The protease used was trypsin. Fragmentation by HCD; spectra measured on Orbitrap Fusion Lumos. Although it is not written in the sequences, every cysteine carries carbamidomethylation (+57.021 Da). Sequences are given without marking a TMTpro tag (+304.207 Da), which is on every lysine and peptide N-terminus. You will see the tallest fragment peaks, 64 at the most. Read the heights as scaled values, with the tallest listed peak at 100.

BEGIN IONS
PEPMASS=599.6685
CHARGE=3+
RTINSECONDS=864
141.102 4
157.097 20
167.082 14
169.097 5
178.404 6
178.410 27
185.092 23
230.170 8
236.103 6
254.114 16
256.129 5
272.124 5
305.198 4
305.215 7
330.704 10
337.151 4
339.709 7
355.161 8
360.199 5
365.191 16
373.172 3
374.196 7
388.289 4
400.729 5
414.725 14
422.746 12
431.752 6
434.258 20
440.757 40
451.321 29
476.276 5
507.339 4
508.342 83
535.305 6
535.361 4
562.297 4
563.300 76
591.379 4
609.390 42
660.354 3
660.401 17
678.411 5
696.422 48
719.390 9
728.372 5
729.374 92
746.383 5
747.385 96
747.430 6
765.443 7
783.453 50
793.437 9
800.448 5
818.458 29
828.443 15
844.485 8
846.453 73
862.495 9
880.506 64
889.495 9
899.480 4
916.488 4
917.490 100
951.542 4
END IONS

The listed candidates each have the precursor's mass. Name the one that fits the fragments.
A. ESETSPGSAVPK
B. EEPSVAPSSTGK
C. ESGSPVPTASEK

EEPSVAPSSTGK, candidate B. Ion types: b and y; matched: 2 for A, 16 for B and 2 for C.

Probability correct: 99%
Peak annotations:
| m/z | ion |
|---|---|
| 451.321 | y1 |
| 508.342 | y2 |
| 609.390 | y3 |
| 305.198 | y3++ |
| 696.422 | y4 |
| 783.453 | y5 |
| 880.506 | y6 |
| 440.757 | y6++ |
| 951.542 | y7 |
| 476.276 | y7++ |
| 434.258 | b1 |
| 563.300 | b2 |
| 660.354 | b3 |
| 747.385 | b4 |
| 846.453 | b5 |
| 917.490 | b6 |
| 591.379 | y3-H2O |
| 678.411 | y4-H2O |
| 339.709 | y4-H2O++ |
| 765.443 | y5-H2O |
| 862.495 | y6-H2O |
| 431.752 | y6-H2O++ |
| 729.374 | b4-H2O |
| 828.443 | b5-H2O |
| 899.480 | b6-H2O |
| 535.305 | a2 |
| 719.390 | a4 |
| 818.458 | a5 |
| 889.495 | a6 |
| 141.102 | internal-AP-CO |
| 157.097 | internal-PS-CO |
| 167.082 | internal-PS-H2O |
| 169.097 | internal-AP |
| 185.092 | internal-PS |
| 254.114 | internal-PSS-H2O |
| 256.129 | internal-APS |
| 272.124 | internal-PSS |
| 373.172 | internal-PSST |
| 305.215 | whole tag |